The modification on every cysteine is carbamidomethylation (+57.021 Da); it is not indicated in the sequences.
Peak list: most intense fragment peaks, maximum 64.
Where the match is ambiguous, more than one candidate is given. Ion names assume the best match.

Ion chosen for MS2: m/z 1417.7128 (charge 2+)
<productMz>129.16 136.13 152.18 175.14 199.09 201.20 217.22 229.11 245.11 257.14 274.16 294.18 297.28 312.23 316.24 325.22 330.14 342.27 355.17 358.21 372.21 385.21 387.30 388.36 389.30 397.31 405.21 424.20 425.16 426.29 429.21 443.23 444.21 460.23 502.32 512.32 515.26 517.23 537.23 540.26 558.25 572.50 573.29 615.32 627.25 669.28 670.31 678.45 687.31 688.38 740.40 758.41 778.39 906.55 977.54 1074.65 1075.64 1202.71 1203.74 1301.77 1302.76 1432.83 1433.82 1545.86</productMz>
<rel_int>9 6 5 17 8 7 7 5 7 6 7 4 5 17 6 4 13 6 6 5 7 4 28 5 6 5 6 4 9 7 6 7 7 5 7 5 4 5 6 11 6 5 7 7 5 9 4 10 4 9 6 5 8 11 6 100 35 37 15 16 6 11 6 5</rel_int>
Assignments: 175.14: y1, 274.16: y2, 387.30: y3, 502.32: y4, 615.32: y5, 778.39: y6, 906.55: y8, 977.54: y9, 1074.65: y10, 1202.71: y11, 1301.77: y12, 1432.83: y13, 1545.86: y14, 217.22: b2, 330.14: b3, 443.23: b4, 558.25: b5, 687.31: b6, 758.41: b7, 257.14: y2-NH3, 199.09: b2-H2O, 312.23: b3-H2O, 425.16: b4-H2O, 540.26: b5-H2O, 669.28: b6-H2O, 740.40: b7-H2O, 136.13: immonium Y, 388.36: y3+i, 1075.64: y10+i, 1203.74: y11+i, 1302.76: y12+i, 1433.82: y13+i
Candidate: ESLLDEAQGADCLMVKPAGAYLDIVR (almost certain)
PTMs: only the fixed ones
Elemental formula: C122H200N32O41S2
Protein: Delta-aminolevulinic acid dehydratase (hemB, P0ACB2)
Measured neutral mass: 2833.411 Da
Order not shown by the fragments: E1-S2, Q8-C12, G19-A20

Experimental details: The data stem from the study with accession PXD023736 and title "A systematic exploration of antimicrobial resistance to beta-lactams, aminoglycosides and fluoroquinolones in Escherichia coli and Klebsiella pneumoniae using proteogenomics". Organism of origin: Escherichia coli. Recorded for this sample: material: cell pellet; medium: Mueller-Hinton II broth; time: overnight culture. Protein digestion was performed with trypsin. The instrument was Orbitrap Fusion Lumos, and the fragmentation method was HCD. Low-resolution MS/MS; allow 0.5 m/z on fragment masses.